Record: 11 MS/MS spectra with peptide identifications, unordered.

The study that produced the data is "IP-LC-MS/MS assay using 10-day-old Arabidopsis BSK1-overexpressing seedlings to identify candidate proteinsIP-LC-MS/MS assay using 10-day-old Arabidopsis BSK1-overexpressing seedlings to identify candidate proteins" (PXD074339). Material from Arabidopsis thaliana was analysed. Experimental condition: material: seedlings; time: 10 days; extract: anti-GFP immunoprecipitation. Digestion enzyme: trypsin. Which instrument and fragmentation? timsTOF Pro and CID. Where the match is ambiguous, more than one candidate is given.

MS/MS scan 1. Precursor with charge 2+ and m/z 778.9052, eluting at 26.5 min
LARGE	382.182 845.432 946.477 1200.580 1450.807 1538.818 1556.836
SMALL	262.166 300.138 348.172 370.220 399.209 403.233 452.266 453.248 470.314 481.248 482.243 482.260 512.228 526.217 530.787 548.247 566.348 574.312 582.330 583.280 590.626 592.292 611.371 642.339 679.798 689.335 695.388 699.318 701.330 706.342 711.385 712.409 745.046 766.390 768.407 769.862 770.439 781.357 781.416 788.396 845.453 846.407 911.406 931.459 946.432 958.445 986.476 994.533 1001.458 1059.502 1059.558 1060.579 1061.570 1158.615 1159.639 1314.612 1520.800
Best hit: QGGGVVITGVDGGGNAAK, probable
Mods: none
Measured neutral mass: 1555.796 Da
Residues whose order the peaks leave open: Q1-G4, N15-K18
Annotated peaks: b4 300.138; b5-NH3 382.182; b5 399.209; y4 403.233; b6-NH3 481.248; y7 574.312; y8 689.335; b8-NH3 695.388; b8 712.409; y9 788.396; y10 845.432; y11 946.477; y12 1059.558; y13 1158.615

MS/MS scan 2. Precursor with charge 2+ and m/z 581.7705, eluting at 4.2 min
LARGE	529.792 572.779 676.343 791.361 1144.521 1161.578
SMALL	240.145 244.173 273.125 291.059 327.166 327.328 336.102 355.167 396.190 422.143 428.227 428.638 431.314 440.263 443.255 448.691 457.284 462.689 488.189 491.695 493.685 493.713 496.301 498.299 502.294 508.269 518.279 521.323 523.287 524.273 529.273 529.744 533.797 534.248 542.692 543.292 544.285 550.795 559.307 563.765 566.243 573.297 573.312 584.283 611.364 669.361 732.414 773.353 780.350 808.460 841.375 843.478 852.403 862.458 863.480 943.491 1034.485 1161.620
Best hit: QGSVDDEKER, probable
Mods: none
Measured neutral mass: 1161.526 Da
Residues whose order the peaks leave open: G2-S3, D5-R10
Annotated peaks: b3 273.125; b4-NH3 355.167; y4-H2O 543.292; y6-H2O 773.353; y6 791.361; b8-H2O 841.375; y9 1034.485

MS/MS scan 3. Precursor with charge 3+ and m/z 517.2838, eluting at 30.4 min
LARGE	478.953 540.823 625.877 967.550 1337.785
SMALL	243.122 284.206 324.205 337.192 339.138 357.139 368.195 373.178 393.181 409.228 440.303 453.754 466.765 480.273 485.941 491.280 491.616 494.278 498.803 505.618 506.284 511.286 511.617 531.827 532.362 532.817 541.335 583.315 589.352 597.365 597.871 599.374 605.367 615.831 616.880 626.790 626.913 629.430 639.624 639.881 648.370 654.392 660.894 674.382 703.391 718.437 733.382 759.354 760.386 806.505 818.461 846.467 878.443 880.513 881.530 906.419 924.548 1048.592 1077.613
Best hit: DPSGLLSPHTITRR, probable
Mods: none
Measured neutral mass: 1548.830 Da
Residues whose order the peaks leave open: P8-R14
Annotated peaks: b4-H2O 339.138; b4 357.139; y13 3+ 478.953; p-H2O 3+ 511.286; p-NH3 3+ 511.617; y9 2+ 540.823; b6 583.315; y10 2+ 597.365; y11-H2O 2+ 616.880; y11 2+ 625.877; y7 880.513; y8 967.550; y12 1337.785

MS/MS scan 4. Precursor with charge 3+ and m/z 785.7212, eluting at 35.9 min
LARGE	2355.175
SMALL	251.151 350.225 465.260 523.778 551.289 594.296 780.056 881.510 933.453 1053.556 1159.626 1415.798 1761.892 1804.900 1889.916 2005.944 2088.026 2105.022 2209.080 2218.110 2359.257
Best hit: HLVDEPQNLIKQNC[Carbamidomethyl]DQFEK, probable
Mods: carbamidomethylation on C14
From protein: Albumin (ALB, P02769)
Measured neutral mass: 2354.142 Da
Residues whose order the peaks leave open: D4-E5, P6-N8, K11-D15, Q16-E18
Annotated peaks: b2 251.151; b3 350.225; b9 2+ 523.778; y4 551.289; b5 594.296; p-NH3 3+ 780.056; b8 933.453; b10 1159.626; y14 1761.892; b15 1804.900; y16 2005.944; y17 2105.022; b18 2209.080; y18 2218.110; p 2355.175

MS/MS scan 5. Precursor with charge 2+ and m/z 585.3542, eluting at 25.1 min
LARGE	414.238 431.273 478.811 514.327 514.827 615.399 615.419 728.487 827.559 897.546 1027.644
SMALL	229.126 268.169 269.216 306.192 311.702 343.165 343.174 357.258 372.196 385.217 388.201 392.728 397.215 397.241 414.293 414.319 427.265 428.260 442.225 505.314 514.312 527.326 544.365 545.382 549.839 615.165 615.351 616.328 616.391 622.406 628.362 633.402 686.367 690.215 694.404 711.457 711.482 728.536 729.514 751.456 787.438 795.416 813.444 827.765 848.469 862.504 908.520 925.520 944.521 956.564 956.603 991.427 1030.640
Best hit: AAAEVLALQKR, secure
Mods: none
Measured neutral mass: 1168.694 Da
Residues whose order the peaks leave open: Q9-R11
Annotated peaks: b4 343.165; y3-NH3 414.238; y3 431.273; b5 442.225; y8 2+ 478.811; y9-H2O 2+ 505.314; y9 2+ 514.312; y4-NH3 527.326; y4 544.365; y10 2+ 549.839; y5 615.399; y6-NH3 711.457; y6 728.487; y7 827.559; y8 956.603; y9 1027.644

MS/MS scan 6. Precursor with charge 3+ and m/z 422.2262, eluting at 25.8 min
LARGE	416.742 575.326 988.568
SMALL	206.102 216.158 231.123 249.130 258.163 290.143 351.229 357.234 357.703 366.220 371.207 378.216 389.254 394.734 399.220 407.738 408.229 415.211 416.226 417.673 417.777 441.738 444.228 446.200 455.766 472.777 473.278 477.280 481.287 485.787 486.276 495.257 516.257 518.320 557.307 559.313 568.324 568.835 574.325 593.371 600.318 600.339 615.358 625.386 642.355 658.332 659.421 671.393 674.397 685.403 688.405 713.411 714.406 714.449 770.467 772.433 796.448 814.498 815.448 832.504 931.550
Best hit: EFGVTRGELTR, secure
Mods: none
Measured neutral mass: 1263.657 Da
Residues whose order the peaks leave open: G7-E8, T10-R11
Annotated peaks: a2 249.130; y2-H2O 258.163; y6-NH3 2+ 357.703; y6 2+ 366.220; y3 389.254; y7-H2O 2+ 407.738; y7-NH3 2+ 408.229; b4-H2O 415.211; p-H2O 3+ 416.226; y7 2+ 416.742; internal TRGE 444.228; y9-H2O 2+ 485.787; y9-NH3 2+ 486.276; b9 2+ 495.257; b5-H2O 516.257; y5-H2O 557.307; y10-H2O 2+ 559.313; y10 2+ 568.324; y5 575.326; y6-H2O 713.411; y6-NH3 714.406; y7-NH3 815.448; y8 931.550; y9 988.568

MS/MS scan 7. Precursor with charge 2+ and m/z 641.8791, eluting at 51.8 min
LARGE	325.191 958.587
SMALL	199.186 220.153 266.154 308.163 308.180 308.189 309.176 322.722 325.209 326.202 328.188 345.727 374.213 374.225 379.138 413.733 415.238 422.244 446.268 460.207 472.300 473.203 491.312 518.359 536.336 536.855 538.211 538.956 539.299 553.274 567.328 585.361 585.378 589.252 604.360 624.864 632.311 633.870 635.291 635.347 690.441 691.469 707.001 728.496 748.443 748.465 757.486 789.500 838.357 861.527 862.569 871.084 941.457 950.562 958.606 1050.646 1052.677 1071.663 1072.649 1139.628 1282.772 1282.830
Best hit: NPIPLYLRIPS, secure
Mods: none
Measured neutral mass: 1281.744 Da
Residues whose order the peaks leave open: N1-P2, L7-S11
Annotated peaks: b3-NH3 308.163; b3 325.191; internal PLY 374.213; b4 422.244; y9 2+ 536.336; y5 585.378; y6 748.443; y7 861.527; b8-NH3 950.562; y8 958.587; y9 1071.663; p 1282.772

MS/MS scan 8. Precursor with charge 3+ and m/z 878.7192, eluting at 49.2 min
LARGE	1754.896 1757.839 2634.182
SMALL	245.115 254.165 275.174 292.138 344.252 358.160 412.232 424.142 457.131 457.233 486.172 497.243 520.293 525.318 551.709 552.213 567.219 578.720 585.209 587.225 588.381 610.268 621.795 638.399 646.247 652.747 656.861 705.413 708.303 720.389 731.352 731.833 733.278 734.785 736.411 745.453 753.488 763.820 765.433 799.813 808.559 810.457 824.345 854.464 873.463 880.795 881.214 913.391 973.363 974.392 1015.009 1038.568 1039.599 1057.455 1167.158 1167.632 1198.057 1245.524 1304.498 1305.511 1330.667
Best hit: SHQDNEDFEAMYELDGDLIHQK, probable
Mods: none
Measured neutral mass: 2633.136 Da
Residues whose order the peaks leave open: S1-F8, Y12-E13, L14-D15, G16-D17, Q21-K22
Annotated peaks: y2 275.174; y3 412.232; y4 525.318; b9 2+ 551.709; b9 2+ 13C 552.213; b10-NH3 2+ 578.720; b10 2+ 587.225; y5 638.399; b11 2+ 652.747; y12 2+ 731.352; y6-NH3 736.411; y7 810.457; b8 973.363; y9 1038.568; b11 1304.498; b11 13C 1305.511; y11 1330.667

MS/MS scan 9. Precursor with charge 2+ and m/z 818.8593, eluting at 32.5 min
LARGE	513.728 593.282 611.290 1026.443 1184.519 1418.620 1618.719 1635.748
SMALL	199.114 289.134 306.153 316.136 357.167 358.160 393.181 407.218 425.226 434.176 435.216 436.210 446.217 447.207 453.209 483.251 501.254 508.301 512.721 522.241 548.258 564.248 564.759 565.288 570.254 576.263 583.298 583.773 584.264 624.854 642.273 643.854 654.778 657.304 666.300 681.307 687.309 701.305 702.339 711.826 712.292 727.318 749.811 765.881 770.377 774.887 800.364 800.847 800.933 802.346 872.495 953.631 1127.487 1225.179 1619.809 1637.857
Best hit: FASFGTPEGTC[Carbamidomethyl]GSYR, probable
Mods: carbamidomethylation on C11
Measured neutral mass: 1635.704 Da
Residues whose order the peaks leave open: F1-A2, P7-T10, C11-G12, S13-R15
Annotated peaks: b3 306.153; internal SFGT 393.181; y3 425.226; b4-H2O 435.216; b4 453.209; y9 2+ 513.728; y10 2+ 564.248; a6 583.298; b6-H2O 593.282; b6 611.290; y5 642.273; y12 2+ 666.300; y13-NH3 2+ 701.305; y9 1026.443; y10 1127.487; y11 1184.519; y13 1418.620

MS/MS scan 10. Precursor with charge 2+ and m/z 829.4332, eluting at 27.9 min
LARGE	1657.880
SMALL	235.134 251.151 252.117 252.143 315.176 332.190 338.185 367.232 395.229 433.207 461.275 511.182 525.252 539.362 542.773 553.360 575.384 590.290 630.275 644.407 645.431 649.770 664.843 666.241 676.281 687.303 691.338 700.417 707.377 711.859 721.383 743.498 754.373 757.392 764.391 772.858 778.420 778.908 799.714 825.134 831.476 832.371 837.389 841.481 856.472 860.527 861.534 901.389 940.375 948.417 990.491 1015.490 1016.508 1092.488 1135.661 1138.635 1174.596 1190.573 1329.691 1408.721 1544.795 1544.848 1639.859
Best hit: IHSGEEFDVALKNAK, probable
Mods: none
From protein: Thioredoxin-like protein CDSP32, chloroplastic (CDSP32, Q9SGS4)
Measured neutral mass: 1656.852 Da
Residues whose order the peaks leave open: G4-V9, A10-K12, N13-K15
Annotated peaks: b2 251.151; y3 332.190; b3 338.185; y6 644.407; b13-H2O 2+ 711.859; y8-NH3 841.481; y14 1544.795

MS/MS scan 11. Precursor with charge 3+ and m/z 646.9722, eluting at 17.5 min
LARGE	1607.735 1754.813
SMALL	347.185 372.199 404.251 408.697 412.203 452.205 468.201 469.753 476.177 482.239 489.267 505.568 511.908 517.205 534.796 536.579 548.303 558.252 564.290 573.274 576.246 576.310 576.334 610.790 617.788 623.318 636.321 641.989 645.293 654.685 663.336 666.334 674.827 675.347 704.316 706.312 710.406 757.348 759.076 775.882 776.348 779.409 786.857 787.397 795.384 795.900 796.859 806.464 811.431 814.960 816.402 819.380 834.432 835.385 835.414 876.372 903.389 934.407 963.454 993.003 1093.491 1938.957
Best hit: ALFGSDQKEEEEGSEKR, probable
Mods: none
Measured neutral mass: 1937.895 Da
Residues whose order the peaks leave open: A1-L2, G4-D6, K8-E9, G13-R17
Annotated peaks: y7-H2O 2+ 408.697; y14 3+ 536.579; b6-H2O 573.274; y5 576.310; y10 2+ 610.790; b11 2+ 617.788; y11 2+ 674.827; y7-H2O 816.402; y8 963.454; y14 1607.735; y15 1754.813